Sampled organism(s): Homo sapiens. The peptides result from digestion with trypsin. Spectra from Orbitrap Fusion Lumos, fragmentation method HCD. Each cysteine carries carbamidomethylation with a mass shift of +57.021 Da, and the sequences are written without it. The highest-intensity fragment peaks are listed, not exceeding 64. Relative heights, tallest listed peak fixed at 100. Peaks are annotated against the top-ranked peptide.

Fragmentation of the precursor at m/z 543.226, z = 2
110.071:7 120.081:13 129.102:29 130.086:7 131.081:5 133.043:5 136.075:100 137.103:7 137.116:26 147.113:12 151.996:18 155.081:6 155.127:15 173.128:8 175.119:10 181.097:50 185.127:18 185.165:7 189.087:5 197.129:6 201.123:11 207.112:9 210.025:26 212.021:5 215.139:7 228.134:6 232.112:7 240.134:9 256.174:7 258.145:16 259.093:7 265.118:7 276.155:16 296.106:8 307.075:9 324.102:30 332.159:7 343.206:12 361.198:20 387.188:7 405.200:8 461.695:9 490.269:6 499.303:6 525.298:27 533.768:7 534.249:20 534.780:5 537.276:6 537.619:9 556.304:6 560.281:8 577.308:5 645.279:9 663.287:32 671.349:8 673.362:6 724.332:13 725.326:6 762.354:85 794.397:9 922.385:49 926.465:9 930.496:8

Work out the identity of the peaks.
147.113	y1
276.155	y2
405.200	y3
534.249	y4
663.287	y5
762.354	y6
922.385	y7
461.695	y7^2
324.102	b2
129.102	y1-H2O
130.086	y1-NH3
258.145	y2-H2O
387.188	y3-H2O
645.279	y5-H2O
296.106	a2
259.093	internal EE
133.043	Imm-C(cam)
136.075	Imm-Y

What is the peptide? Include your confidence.
YCVEEEEK [99%]

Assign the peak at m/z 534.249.
m/z 534.249 is assigned as y4, that is, the last 4 residues (EEEK), charge 1+.

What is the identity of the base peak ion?
The peak at m/z 136.075 is the ion Imm-Y, which here means the immonium ion of tyrosine.

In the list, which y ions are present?
y1, y2, y3, y4, y5, y6 and y7.

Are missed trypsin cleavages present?
None.